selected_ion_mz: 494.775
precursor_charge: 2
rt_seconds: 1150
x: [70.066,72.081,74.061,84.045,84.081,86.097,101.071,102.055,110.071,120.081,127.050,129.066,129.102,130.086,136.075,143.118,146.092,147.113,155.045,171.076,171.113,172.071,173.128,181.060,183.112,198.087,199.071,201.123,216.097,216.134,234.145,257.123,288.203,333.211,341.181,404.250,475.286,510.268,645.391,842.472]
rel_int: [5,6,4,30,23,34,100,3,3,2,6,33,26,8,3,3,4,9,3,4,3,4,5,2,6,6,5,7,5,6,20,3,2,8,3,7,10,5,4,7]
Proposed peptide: GAQSGLAAVSK (confident)
Monoisotopic mass: 987.5349 Da
Backbone bonds with an ion: 8 of 10
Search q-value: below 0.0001
Protein match: PhoH-like protein (BG04_1545, A0A0B6AUK2)
Location: 274-284
Protein's organism: Priestia megaterium
Measured neutral mass: 987.535 Da
Fragment annotation: 72.081 [immonium V]; 84.045 [immonium Q-NH3]; 84.081 [immonium K-NH3]; 86.097 [immonium L/I]; 101.071 [a2]; 129.066 [b2]; 129.102 [y1-H2O]; 130.086 [y1-NH3]; 143.118 [internal GL-CO]; 147.113 [y1]; 171.113 [internal GL]; 198.087 [internal QS-H2O]; 216.097 [internal QS]; 216.134 [y2-H2O]; 234.145 [y2]; 257.123 [b3]; 333.211 [y3]; 404.250 [y4]; 475.286 [y5]; 645.391 [y7]; 842.472 [y9-H2O]

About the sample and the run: Sample source (organism): Priestia megaterium NBRC 15308 = ATCC 14581. Conditions of this sample: strain: NBRC 15308 (ATCC 14581). Digested with trypsin. MS used: Q Exactive.